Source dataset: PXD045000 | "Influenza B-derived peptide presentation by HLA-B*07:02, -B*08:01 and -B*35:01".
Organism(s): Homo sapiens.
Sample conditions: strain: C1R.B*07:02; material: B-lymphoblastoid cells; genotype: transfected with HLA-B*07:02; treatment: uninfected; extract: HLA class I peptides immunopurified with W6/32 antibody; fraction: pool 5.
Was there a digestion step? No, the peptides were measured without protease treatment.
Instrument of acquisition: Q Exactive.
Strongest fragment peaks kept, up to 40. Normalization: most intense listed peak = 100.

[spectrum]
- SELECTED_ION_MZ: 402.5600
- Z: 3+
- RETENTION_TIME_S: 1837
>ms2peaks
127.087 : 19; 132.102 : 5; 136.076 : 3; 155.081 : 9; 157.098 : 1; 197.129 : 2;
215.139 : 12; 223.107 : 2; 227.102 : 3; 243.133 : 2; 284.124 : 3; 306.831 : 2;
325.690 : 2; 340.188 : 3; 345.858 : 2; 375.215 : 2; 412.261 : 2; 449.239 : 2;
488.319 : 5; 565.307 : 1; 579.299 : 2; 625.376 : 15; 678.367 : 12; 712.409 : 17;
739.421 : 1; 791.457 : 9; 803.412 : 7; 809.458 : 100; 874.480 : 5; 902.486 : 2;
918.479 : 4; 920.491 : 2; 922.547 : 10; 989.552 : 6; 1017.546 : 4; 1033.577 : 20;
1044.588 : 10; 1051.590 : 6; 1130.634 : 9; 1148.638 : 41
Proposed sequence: GPELPSHRTVL
Certainty: 0.99
PTMs: none | Calculated monoisotopic mass: 1204.6564 Da | Cleavages seen: 8 of 10 | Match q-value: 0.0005 | Protein: Holliday junction recognition protein (HJURP, Q8NCD3) | Protein's organism: Homo sapiens | Neutral mass: 1204.658 Da | Stretches of unproven order: R8-V10
Peak annotations: 127.087 = a2 | 132.102 = y1 | 155.081 = b2 | 215.139 = EL-CO internal | 227.102 = PE internal | 243.133 = EL internal | 284.124 = b3 | 340.188 = PEL internal | 488.319 = y4 | 579.299 = PSHRT internal | 625.376 = y5 | 678.367 = PSHRTV internal | 712.409 = y6 | 791.457 = y7-H2O | 809.458 = y7 | 922.547 = y8 | 1033.577 = y9-H2O | 1051.590 = y9 | 1130.634 = y10-H2O | 1148.638 = y10